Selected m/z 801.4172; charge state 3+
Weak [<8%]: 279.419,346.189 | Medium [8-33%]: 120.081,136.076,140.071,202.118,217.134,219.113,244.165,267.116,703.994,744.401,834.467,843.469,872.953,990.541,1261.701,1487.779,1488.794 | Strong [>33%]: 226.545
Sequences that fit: {"QTPFALEGAPEGTLFSINRPEK": 0.60}
Fragment ions:
843.469,y7
990.541,y8
1261.701,y11
1487.779,y13
744.401,y13 2+
872.953,y16 2+
202.118,a2
120.081,imm. F
1488.794,y13 iso1

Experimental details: Species: Fomitopsis pinicola. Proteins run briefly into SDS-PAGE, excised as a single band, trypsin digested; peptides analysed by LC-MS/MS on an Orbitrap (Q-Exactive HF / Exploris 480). Protease for the digest: trypsin. Analysis was carried out on Orbitrap Exploris 480.